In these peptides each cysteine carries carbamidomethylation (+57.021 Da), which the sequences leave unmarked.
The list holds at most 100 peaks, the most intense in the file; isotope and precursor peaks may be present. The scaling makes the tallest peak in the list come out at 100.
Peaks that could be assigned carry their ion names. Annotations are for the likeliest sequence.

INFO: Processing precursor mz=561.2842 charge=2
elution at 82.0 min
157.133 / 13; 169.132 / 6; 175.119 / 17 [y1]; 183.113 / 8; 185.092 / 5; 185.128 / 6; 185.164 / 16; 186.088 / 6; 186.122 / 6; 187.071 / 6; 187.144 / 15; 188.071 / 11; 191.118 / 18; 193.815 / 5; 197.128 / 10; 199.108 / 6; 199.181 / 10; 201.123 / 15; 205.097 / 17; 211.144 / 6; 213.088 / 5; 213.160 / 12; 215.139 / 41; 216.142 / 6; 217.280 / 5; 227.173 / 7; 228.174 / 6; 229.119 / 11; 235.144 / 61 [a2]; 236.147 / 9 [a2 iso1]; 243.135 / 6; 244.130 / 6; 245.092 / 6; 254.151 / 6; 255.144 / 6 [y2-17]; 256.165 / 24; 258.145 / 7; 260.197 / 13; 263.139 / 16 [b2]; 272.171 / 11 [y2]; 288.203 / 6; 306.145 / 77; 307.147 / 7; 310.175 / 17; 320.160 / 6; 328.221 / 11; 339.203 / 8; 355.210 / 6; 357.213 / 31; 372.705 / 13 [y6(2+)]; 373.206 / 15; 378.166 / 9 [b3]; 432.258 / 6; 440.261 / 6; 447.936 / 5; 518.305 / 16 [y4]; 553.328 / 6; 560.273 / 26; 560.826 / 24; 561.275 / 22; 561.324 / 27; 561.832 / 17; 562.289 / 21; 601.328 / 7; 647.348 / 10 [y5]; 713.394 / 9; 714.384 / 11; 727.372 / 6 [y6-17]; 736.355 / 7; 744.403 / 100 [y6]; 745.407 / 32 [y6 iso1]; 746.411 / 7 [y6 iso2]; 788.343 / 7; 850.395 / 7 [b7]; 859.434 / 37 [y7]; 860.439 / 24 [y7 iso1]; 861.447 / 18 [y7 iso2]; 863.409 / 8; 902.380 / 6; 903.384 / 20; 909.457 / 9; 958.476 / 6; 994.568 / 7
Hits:
1) YVDPEFVPR	near certain
Modifications: none
Precursor mass error: -1.3 ppm
Intensity explained: 34%
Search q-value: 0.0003
Protein match: Aconitate hydratase A (aco, O67656)
Organism: Aquifex aeolicus
Peptide ends: one end was not made by the enzyme

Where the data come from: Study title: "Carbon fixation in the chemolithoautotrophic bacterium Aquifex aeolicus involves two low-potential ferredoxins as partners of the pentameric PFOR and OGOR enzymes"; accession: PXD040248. The sample comes from Aquifex aeolicus. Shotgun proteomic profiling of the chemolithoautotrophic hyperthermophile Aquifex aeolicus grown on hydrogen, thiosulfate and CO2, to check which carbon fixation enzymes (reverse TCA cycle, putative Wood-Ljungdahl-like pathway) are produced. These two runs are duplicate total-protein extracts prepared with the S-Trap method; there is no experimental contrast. Experimental condition: strain: VF5; material: cells; medium: SME mineral medium with thiosulfate under H2/CO2; time: late exponential phase; extract: total protein extract (5% SDS), S-Trap digestion. The digesting enzyme was trypsin. Recorded with HCD fragmentation (instrument: Q Exactive).